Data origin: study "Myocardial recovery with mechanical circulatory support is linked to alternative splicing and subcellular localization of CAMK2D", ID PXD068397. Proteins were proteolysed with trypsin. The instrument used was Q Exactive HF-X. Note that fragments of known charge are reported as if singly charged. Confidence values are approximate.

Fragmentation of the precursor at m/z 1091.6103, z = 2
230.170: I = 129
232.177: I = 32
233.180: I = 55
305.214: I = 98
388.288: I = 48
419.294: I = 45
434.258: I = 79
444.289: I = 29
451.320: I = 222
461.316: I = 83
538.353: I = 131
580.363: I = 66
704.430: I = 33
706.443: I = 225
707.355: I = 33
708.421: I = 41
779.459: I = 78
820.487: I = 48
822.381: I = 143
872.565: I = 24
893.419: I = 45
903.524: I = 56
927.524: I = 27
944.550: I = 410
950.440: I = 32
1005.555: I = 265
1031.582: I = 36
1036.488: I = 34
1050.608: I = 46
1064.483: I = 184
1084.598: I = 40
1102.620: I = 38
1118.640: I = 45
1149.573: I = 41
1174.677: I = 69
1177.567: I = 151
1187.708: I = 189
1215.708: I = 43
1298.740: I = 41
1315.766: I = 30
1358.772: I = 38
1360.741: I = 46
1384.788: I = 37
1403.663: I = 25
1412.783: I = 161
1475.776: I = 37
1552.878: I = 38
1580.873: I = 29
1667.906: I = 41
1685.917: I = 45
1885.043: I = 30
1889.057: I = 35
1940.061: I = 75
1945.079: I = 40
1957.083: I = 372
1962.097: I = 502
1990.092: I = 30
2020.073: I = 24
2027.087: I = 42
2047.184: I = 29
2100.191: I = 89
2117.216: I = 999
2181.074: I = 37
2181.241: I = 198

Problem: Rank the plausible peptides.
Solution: [+304.2071]-RPISADSAIM[+15.9949]NPASK[+304.2071]
Match probability: 0.99

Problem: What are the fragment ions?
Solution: 944.550 = b6 | 706.443 = y4 | 451.320 = y1 | 1187.708 = a9 | 1412.783 = b11-CH4SO | 538.353 = y2 | 305.214 = cleaved tag | 461.316 = b1 | 1174.677 = y9-CH4SO | 903.524 = y6-CH4SO | 820.487 = y5 | 1360.741 = y11-CH4SO | 1215.708 = b9 | 1667.906 = b14-CH4SO | 1298.740 = b10-CH4SO | 1102.620 = b8 | 1031.582 = b7 | 1580.873 = b13-CH4SO | 927.524 = b6-NH3